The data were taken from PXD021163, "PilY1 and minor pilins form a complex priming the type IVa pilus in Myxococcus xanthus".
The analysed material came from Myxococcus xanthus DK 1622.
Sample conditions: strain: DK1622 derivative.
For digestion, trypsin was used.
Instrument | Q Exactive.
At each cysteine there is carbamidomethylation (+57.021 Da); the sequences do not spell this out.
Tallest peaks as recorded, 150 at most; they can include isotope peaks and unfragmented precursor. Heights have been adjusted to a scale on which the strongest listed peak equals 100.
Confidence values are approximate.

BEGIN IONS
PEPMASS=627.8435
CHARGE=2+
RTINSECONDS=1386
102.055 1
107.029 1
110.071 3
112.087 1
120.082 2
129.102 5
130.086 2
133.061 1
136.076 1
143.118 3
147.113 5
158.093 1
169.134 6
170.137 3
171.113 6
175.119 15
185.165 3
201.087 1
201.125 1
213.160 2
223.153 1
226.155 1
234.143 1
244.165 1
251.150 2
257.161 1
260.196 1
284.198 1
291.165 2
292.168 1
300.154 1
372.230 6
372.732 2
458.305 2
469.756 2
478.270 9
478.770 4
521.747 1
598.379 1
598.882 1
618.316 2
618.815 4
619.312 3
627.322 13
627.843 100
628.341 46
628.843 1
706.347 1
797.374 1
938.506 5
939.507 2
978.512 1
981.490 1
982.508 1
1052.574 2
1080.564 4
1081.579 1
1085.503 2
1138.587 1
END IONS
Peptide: VAEPDREALVR
Posterior probability: 99%
Monoisotopic mass: 1253.6728 Da
Precursor error: -0.3 ppm
Bond coverage: 6 of 10
Source protein: Formate--tetrahydrofolate ligase (fhs, Q1DFW5)
Residues: 334-344
Organism: Myxococcus xanthus
Stretches of unproven order: V1-A2, P4-D5, R6-E7, A8-L9
What each peak is: 627.843 -> precursor^2 | 628.341 -> precursor^2 M+1 | 175.119 -> y1 | 478.270 -> y8^2 | 171.113 -> b2 | 372.230 -> y6^2 | 938.506 -> y8-NH3 | 478.770 -> y8^2 M+1 | 1080.564 -> b10 | 143.118 -> a2 | 185.165 -> internal LV-CO | 1052.574 -> a10 | 939.507 -> y8-NH3 M+1 | 213.160 -> internal LV | 458.305 -> y4 | 469.756 -> y8-NH3^2 | 372.732 -> y6^2 M+1 | 981.490 -> b9 | 628.843 -> precursor^2 M+2 | 102.055 -> Imm-E | 158.093 -> y1-NH3 | 201.087 -> internal AE | 1138.587 -> y10-NH3 | 284.198 -> internal ALV | 797.374 -> b7 | 300.154 -> b3 | 257.161 -> y2-NH3 | 112.087 -> Imm-R-NH3